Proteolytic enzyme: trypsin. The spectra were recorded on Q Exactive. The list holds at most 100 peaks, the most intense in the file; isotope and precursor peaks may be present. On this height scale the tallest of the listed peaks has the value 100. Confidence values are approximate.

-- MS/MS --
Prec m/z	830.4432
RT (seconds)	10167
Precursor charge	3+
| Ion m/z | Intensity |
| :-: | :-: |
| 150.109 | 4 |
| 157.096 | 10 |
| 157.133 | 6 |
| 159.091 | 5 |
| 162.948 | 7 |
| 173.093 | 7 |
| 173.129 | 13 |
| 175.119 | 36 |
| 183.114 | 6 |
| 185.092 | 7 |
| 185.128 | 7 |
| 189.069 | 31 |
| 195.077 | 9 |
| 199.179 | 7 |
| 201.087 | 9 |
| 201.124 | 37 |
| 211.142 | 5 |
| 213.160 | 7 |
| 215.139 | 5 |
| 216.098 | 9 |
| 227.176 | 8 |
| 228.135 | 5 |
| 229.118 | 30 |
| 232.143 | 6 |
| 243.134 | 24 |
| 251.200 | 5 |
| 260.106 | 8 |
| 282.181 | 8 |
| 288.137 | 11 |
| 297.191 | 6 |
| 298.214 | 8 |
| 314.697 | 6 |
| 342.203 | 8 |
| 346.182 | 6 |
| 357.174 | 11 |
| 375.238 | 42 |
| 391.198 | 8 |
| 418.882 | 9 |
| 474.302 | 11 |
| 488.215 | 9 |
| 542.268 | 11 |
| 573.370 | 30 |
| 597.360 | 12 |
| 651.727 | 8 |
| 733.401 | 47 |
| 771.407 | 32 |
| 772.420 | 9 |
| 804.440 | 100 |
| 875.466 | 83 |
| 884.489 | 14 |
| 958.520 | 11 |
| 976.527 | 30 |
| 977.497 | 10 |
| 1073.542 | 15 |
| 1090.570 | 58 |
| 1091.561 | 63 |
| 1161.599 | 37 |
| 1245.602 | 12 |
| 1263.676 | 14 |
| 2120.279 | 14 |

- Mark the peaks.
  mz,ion
175.119,y1+
375.238,y3+
474.302,y4+
573.370,y5+
733.401,y6+
804.440,y7+
875.466,y8+
976.527,y9+
1090.570,y10+
1161.599,y11+
189.069,b2+
288.137,b3+
488.215,b5+
771.407,b8+
884.489,b9+
958.520,y9-H2O+
1073.542,y10-NH3+
157.096,int(GV)
157.133,int(LA-CO)
173.093,int(TA)
173.129,int(SL-CO)
183.114,int(SL-H2O)
185.128,int(LA)
199.179,int(LL-CO)
201.087,int(EA)
201.124,int(SL)
213.160,int(VL)
215.139,int(LE-CO)
216.098,int(NT)
227.176,int(LL)
229.118,int(VE)
243.134,int(LE)
260.106,int(C[Carbamidomethyl]V)
298.214,int(LAL)
357.174,int(GVEA)

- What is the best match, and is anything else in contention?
  #1 MGVEAVLALLETTANTAAC[Carbamidomethyl]VVSLR, probability 99%